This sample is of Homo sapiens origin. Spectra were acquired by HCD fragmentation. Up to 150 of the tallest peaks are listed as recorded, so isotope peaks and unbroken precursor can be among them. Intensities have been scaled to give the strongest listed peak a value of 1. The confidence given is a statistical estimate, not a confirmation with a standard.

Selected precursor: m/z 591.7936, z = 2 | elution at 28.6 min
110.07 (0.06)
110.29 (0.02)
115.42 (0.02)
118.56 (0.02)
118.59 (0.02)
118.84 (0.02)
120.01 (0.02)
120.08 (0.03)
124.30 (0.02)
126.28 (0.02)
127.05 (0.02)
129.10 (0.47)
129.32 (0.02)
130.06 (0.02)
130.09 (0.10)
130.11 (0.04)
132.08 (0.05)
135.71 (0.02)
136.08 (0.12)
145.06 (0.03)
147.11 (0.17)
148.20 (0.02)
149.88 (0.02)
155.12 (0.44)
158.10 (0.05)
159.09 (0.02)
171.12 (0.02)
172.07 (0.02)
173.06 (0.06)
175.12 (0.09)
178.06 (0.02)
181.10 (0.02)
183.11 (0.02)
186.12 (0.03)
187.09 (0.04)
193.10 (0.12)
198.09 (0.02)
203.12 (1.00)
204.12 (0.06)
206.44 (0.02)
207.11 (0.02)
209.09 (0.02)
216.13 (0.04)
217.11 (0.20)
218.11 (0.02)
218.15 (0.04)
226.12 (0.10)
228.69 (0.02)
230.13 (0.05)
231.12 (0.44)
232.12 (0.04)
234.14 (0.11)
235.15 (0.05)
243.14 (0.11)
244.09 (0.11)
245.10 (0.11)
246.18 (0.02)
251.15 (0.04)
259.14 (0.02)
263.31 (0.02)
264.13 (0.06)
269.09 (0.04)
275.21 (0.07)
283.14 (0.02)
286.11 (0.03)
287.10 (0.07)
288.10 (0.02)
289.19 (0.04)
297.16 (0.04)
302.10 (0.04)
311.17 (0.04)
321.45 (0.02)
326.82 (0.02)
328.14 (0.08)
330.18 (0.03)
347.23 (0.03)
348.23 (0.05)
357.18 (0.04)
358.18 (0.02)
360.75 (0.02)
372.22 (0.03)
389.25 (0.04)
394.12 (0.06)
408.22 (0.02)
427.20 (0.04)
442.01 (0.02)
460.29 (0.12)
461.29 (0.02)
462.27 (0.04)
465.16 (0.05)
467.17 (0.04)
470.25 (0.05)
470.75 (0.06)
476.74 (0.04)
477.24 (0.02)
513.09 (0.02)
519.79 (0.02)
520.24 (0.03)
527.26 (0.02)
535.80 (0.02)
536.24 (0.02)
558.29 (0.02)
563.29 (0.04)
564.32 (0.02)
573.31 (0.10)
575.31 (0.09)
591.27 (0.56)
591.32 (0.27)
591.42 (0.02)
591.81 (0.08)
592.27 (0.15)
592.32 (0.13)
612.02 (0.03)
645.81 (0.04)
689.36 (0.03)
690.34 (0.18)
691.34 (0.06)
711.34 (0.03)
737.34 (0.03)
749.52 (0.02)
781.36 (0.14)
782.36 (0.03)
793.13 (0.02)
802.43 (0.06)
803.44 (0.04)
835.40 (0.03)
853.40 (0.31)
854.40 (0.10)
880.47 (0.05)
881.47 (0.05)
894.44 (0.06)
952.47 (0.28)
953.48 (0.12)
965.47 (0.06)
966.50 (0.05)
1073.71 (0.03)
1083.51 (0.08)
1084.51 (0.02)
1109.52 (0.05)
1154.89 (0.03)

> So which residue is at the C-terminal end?
It is lysine (K).

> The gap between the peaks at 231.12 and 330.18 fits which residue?
Taking the difference yields 99.06, in agreement with valine (V), residue mass 99.07.

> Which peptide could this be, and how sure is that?
VMVYDDANKK
Est. probability: 0.99
Other contenders: none found

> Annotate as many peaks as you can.
129.10 (y1-H2O) | 130.09 (y1-NH3) | 136.08 (imm. Y) | 147.11 (y1) | 203.12 (a2) | 204.12 (a2+i) | 231.12 (b2) | 232.12 (b2+i) | 243.14 (int NK) | 275.21 (y2) | 302.10 (int DDA) | 330.18 (b3) | 372.22 (y3-NH3) | 389.25 (y3) | 394.12 (int YDD) | 427.20 (y7^2) | 460.29 (y4) | 461.29 (y4+i) | 465.16 (int YDDA) | 476.74 (y8^2) | 477.24 (y8^2+i) | 558.29 (y5-NH3) | 575.31 (y5) | 690.34 (y6) | 691.34 (y6+i) | 835.40 (y7-H2O) | 853.40 (y7) | 854.40 (y7+i) | 952.47 (y8) | 953.48 (y8+i) | 1083.51 (y9) | 1084.51 (y9+i)

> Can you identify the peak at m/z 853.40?
m/z 853.40, ion y7, the last 7 residues (YDDANKK), charge 1+.

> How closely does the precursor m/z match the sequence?
Since the calculated m/z is 591.7948, the error works out to -2.0 ppm.

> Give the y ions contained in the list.
y1, y2, y3, y4, y5, y6, y7, y8 and y9.